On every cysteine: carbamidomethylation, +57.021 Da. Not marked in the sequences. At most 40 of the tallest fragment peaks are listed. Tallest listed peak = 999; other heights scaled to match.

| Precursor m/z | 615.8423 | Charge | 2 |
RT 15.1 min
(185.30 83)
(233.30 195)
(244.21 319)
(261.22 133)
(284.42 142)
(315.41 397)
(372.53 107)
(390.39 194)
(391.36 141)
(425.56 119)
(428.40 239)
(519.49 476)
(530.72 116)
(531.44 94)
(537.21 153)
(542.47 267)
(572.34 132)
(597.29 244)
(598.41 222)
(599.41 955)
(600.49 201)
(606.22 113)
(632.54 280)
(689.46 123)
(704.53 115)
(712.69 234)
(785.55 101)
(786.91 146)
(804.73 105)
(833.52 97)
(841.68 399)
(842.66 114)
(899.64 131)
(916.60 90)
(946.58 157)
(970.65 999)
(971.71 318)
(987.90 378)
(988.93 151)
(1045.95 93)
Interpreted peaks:
y2 244.21
y3 315.41
y4 428.40
y5 542.47
y6 599.41
y7 712.69
y8 841.68
y9 970.65
b2 261.22
b3 390.39
b4 519.49
b5 632.54
b6 689.46
b8 916.60
b9 987.90
b3-H2O 372.53
b7-H2O 785.55
b8-NH3 899.64
a2 233.30
y6 isotope 600.49
y8 isotope 842.66
y9 isotope 971.71
b9 isotope 988.93
Best candidate: FIEELGNIAPK
Confidence: 99%
Mods: none
Monoisotopic mass: 1229.6656 Da
Precursor error: +3.6 ppm
Organism: Bombyx mori
Residues the ladder does not order: F1-I2, P10-K11

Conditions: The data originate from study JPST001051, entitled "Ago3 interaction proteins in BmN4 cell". The sample was obtained from Bombyx mori. The study looks for proteins that co-immunoprecipitate with the PIWI protein Ago3 in silkworm BmN4 cells, to find a Vasa-like helicase acting in piRNA ping-pong amplification. Lysates prepared with or without 1 mM EDTA were immunoprecipitated with anti-Ago3 antibody and the bound proteins were identified by mass spectrometry. The sample: strain: BmN4; material: cell lysate; extract: anti-Ago3 immunoprecipitate. Peptides were generated by digestion with trypsin. Recorded with CID fragmentation (instrument: LTQ Orbitrap Velos). Fragment tolerance: 0.5 m/z.